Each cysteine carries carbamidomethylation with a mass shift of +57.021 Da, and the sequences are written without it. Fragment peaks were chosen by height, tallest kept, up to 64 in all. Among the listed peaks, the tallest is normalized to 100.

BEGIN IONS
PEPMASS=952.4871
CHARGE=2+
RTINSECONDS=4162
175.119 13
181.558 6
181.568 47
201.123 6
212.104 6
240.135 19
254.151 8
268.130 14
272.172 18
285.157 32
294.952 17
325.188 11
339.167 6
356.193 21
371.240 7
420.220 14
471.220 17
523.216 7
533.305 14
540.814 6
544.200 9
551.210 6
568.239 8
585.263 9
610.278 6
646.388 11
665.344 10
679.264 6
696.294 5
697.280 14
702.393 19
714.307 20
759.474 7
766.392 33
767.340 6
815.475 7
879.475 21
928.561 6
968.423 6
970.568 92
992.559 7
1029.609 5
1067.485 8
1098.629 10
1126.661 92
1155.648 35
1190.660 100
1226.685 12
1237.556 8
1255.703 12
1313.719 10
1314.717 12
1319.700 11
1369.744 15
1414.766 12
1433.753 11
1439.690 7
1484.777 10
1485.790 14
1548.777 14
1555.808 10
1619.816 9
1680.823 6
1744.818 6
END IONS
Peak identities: [(175.119, "y_1"), (272.172, "y_2"), (371.240, "y_3"), (665.344, "y_5"), (766.392, "y_6"), (879.475, "y_7"), (992.559, "y_8"), (1190.660, "y_10"), (1319.700, "y_11"), (1433.753, "y_12"), (1548.777, "y_13"), (1619.816, "y_14"), (285.157, "b_2"), (356.193, "b_3"), (471.220, "b_4"), (585.263, "b_5"), (714.307, "b_6"), (702.393, "y_6-CH4SO"), (815.475, "y_7-CH4SO"), (928.561, "y_8-CH4SO"), (1029.609, "y_9-CH4SO"), (1126.661, "y_10-CH4SO"), (1255.703, "y_11-CH4SO"), (1369.744, "y_12-CH4SO"), (1484.777, "y_13-CH4SO"), (1555.808, "y_14-CH4SO"), (268.130, "b_2-NH3"), (339.167, "b_3-NH3"), (568.239, "b_5-NH3"), (696.294, "b_6-H2O"), (697.280, "b_6-NH3"), (1485.790, "y_13-CH4SO isotope")]
Proposed sequence: K[+42.0106]NADNEPTLITFM[+15.9949]VPR 99%
Mods: acetylation on K1 and oxidation on M13
Theoretical neutral mass: 1902.9509 Da
Matched intensity: 58%
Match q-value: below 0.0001
Protein match: L-2-aminoadipate reductase (LYS2, P07702)
Residues: 733-748
Order taken from the database: K1-N2, P7-T8, F12-M13

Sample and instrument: The origin of the sample is Saccharomyces cerevisiae. Protein cleavage by trypsin. Instrument: Orbitrap Eclipse; fragmentation: HCD.